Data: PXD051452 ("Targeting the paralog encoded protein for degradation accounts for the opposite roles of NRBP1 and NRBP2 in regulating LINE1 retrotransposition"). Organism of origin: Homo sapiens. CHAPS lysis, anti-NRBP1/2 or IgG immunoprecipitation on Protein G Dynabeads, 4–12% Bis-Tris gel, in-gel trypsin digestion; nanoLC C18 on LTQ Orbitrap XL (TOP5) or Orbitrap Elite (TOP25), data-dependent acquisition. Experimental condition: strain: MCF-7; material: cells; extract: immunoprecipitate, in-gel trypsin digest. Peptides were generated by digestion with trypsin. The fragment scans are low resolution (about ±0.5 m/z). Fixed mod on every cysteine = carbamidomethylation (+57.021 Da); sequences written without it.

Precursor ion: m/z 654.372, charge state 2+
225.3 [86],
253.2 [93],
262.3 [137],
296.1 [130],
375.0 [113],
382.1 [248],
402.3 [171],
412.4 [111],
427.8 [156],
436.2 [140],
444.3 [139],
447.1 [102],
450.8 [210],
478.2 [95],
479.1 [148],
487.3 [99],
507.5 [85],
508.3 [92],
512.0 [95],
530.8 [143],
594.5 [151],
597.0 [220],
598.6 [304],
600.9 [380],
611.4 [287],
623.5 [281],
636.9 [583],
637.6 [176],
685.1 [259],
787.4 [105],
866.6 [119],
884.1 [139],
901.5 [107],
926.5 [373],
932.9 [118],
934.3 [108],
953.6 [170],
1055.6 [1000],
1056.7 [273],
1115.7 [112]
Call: [+26.0157]-LLELQYFISR, 80%
Marked peaks: a2 (225.3), b2 (253.2), y2 (262.3), y3 (375.0), b3 (382.1), b5 (623.5), y7 (926.5), y8 (1055.6), y8 isotope (1056.7), b9-H2O (1115.7)